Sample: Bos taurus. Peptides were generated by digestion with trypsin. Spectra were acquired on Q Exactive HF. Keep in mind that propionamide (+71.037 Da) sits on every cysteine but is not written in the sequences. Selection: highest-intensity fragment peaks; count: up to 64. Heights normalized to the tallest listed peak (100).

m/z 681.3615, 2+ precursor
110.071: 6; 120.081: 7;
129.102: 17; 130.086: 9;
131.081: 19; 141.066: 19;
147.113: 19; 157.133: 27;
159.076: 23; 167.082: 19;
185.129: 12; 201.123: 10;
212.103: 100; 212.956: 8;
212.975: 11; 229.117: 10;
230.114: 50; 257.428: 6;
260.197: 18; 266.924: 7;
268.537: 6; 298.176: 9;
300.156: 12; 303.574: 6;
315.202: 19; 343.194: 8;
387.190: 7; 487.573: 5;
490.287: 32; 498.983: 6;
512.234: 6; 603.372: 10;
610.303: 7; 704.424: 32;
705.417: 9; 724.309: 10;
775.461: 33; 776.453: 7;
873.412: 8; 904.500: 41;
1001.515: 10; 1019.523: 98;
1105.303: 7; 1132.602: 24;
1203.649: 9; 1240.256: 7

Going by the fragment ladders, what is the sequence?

Precursor: m/z 681.3615; charge: 2+; neutral mass: 1360.708 Da.

y ladder, starting at 19.018 for water plus a proton, read from the C-terminus:
y1 147.113: +128.095 = K
y2 260.197: +113.084 = L/I
y4 490.287: +230.090 = tentatively E + T, or M + V, order unknown
y5 603.372: +113.085 = L/I
y6 704.424: +101.052 = T
y7 775.461: +71.037 = A
y8 904.500: +129.039 = E
y9 1019.523: +115.023 = D
y10 1132.602: +113.079 = L/I
y11 1203.649: +71.047 = A
Spacing between the final y ion and MH+: 158.07 = tentatively A + S, or G + T, order unknown

b series from the N-terminal end, starting value H+ (1.007):
b2 159.076: +158.069 = tentatively A + S, or G + T, order unknown
b3 230.114: +71.038 = A
b4 343.194: +113.080 = L/I

What the steps support is <gap 158.069>ALDEATL<gap 230.090>LK; they leave the rest open. Leu and Ile weigh the same, so both are written L.

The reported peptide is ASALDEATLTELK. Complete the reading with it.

AS weighs 158.069, for the gap of 158.069.
TE weighs 230.090, for the gap of 230.090.
Peptide mass: 1360.709 Da (calculated).

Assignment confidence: 0.99
Fragment assignments: 147.11 is y1, 260.20 is y2, 490.29 is y4, 603.37 is y5, 704.42 is y6, 775.46 is y7, 904.50 is y8, 1019.52 is y9, 1132.60 is y10, 1203.65 is y11, 159.08 is b2, 230.11 is b3, 343.19 is b4, 129.10 is y1-H2O, 130.09 is y1-NH3, 1001.52 is y9-H2O, 141.07 is b2-H2O, 212.10 is b3-H2O, 131.08 is a2, 315.20 is a4, 157.13 is int. AL-CO, 185.13 is int. AL, 201.12 is int. LD-CO, 229.12 is int. LD, 300.16 is int. ALD, 387.19 is int. SALD